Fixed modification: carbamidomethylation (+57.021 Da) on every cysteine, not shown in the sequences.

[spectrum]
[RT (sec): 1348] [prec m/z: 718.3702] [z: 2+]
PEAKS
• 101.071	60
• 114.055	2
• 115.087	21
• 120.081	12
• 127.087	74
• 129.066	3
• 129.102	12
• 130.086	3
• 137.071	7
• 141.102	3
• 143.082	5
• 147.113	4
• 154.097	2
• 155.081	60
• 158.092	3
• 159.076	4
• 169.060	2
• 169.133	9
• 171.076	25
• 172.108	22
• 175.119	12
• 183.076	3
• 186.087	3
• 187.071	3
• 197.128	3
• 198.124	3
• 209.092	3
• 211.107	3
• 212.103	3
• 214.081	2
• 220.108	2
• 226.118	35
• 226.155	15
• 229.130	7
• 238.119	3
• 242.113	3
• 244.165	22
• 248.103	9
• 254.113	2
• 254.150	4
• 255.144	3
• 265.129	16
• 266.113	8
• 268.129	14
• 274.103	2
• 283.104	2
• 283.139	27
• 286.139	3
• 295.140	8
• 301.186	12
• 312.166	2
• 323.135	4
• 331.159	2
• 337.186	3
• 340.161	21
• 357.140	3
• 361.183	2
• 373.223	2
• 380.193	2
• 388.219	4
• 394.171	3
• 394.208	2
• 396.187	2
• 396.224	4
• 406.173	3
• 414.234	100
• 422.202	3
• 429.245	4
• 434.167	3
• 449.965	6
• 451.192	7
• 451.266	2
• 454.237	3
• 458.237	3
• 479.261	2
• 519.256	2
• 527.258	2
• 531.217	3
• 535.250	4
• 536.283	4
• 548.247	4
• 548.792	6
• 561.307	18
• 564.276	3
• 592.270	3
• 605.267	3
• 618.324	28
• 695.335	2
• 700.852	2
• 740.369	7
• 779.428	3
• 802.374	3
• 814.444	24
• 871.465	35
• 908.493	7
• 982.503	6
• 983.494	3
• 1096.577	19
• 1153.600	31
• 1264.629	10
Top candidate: GPQGPQGPVGFP(ox)GPK (confidence 90%)
Calculated mass: 1434.7256 Da; Error: +0.2 ppm; Cleavages seen: 11 of 14; Residues the ladder does not order: G1-P2, P5-Q6, P8-V9
Fragment annotation: 101.071 imm(Q), 120.081 imm(F), 127.087 a2, 129.102 y1-H2O, 130.086 y1-NH3, 137.071 b2-H2O, 143.082 internal P(ox)G-CO, 147.113 y1, 155.081 b2, 158.092 internal QG-CO, 169.133 internal PV-CO, 171.076 internal P(ox)G, 186.087 internal QG, 197.128 internal PV, 198.124 internal PQ-CO, 226.118 internal PQ, 226.155 y2-H2O, 244.165 y2, 254.150 internal GPV, 255.144 a3, 265.129 b3-H2O, 266.113 b3-NH3, 268.129 internal P(ox)GP, 283.139 b3, 301.186 y3, 312.166 a4, 323.135 b4-NH3, 340.161 b4, 380.193 internal PQGP, 396.224 y4-H2O, 414.234 y4, 479.261 internal PQGPV, 536.283 internal PQGPVG, 548.247 b6-NH3, 548.792 y11^2+, 561.307 y5, 605.267 b7-NH3, 618.324 y6, 814.444 y8, 871.465 y9, 982.503 y10-NH3, 1096.577 y11, 1153.600 y12, 1264.629 y13-NH3

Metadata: The material is from Homo sapiens. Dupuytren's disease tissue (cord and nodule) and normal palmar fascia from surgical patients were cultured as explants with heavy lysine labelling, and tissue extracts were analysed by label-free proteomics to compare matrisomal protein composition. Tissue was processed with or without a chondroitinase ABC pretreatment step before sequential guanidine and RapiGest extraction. Experimental condition: material: Dupuytren's cord explant tissue; clinical group: Dupuytren's disease. Digestion enzyme: trypsin. Data were collected on Q Exactive.